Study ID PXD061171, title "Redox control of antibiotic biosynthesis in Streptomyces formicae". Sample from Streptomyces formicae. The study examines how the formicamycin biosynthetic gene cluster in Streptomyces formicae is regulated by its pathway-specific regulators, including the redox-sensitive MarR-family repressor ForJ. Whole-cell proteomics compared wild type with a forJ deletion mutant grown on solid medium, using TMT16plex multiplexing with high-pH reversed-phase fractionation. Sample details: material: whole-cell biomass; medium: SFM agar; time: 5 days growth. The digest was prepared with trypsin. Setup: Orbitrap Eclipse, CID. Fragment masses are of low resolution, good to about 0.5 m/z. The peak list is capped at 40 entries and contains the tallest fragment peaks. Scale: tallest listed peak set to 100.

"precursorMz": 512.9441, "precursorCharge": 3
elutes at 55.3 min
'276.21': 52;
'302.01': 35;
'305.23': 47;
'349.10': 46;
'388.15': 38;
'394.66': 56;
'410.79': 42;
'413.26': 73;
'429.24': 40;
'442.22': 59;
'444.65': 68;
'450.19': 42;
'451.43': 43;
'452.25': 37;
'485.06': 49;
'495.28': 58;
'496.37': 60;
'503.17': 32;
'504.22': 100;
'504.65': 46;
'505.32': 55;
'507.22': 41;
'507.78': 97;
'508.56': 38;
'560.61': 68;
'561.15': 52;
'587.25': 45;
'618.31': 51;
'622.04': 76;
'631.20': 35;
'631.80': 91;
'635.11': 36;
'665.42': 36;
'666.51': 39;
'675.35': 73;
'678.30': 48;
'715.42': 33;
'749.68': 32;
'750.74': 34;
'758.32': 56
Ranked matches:
1. (tmtpro)-EALGLDESAATR, probability 90%
Chemical formula: C58[13C]7H110N16[15N]2O24
Calculated monoisotopic mass: 1535.8116 Da
Share of listed intensity explained: 16%
Species: Streptomyces formicae
Precursor neutral mass: 1535.810 Da
Residues the ladder does not order: E1-L3, L5-S8, T11-R12
Peak annotations:
- y2, 276.21
- y5 or b2, 505.32
- prec-H2O^3, 507.22
- b8^2, 560.61
- b3, 618.31
- b4, 675.35